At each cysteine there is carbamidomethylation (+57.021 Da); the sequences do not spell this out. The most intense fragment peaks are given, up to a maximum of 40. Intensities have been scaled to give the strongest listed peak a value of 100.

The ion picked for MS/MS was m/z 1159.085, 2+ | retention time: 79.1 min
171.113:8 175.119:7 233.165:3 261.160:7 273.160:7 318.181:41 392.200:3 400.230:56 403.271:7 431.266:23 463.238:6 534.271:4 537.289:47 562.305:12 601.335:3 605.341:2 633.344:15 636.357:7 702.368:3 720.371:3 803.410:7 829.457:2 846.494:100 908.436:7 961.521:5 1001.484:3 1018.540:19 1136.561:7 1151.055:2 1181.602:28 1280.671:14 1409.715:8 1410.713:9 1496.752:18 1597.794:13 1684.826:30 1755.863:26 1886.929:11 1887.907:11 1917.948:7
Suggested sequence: AVFLMASTSEVYGDPLVHPQR [firm]
PTMs: none
Molecular formula: C104H161N27O31S
Calculated mass: 2316.1573 Da
Explained intensity: 91%
Bonds covered: 17 of 20
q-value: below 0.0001
Protein match: NAD-dependent epimerase/dehydratase family protein (MXAN_3506, Q1D6M3)
Residues: 113-133
Protein's organism: Myxococcus xanthus
Observed mass: 2316.155 Da
Residues the ladder does not order: A1-V2, P15-L16, P19-Q20
Peak identities:
- b2, 171.113
- y1, 175.119
- int FL-CO, 233.165
- int FL, 261.160
- b3, 318.181
- int FLM, 392.200
- y3, 400.230
- a4, 403.271
- b4, 431.266
- int FLMA, 463.238
- y4, 537.289
- b5, 562.305
- b6, 633.344
- y5, 636.357
- b7-H2O, 702.368
- b7, 720.371
- b8-H2O, 803.410
- y7, 846.494
- y8, 961.521
- y9, 1018.540
- b11, 1136.561
- y10, 1181.602
- y11, 1280.671
- y12, 1409.715
- y12 isotope, 1410.713
- y13, 1496.752
- y14, 1597.794
- y15, 1684.826
- y16, 1755.863
- b18, 1917.948

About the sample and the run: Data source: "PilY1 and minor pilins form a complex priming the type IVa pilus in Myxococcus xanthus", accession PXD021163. The sample was taken from Myxococcus xanthus DK 1622. Conditions of this sample: strain: DK1622 derivative. Peptides were generated by digestion with trypsin. Source instrument: Q Exactive.